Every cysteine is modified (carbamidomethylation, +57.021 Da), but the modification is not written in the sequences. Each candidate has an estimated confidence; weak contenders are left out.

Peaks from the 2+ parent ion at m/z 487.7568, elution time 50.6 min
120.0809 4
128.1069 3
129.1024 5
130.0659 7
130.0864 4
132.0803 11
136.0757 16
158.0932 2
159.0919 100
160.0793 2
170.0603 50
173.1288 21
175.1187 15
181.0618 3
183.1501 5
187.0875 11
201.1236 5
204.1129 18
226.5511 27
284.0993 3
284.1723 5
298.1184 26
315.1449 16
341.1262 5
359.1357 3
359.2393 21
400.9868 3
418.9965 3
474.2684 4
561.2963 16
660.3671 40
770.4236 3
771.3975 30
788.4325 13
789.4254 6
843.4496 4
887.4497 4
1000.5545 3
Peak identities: y1-NH3+ at 158.0932, immonium W at 159.0919, y1+ at 175.1187, b2-NH3+ at 298.1184, b2+ at 315.1449, y3+ at 359.2393, y4+ at 474.2684, y5+ at 561.2963, y6+ at 660.3671, y7-NH3+ at 771.3975, y7+ at 788.4325
First choice: WQVSDIAR
Confidence in the match: 99%
Alternatives: nothing close
Calculated monoisotopic mass: 973.4981 Da; Error: +0.9 ppm; Bond coverage: 6 of 7; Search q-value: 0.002; From protein: Formate dehydrogenase (FOMPIDRAFT_1039841, S8G416); Order not shown by the fragments: I6-A7

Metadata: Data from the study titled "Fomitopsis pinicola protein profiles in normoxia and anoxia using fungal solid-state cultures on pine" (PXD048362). Source species: Fomitopsis pinicola. Protein digestion was performed with trypsin. The experiment used Orbitrap Exploris 480 as its mass spectrometer.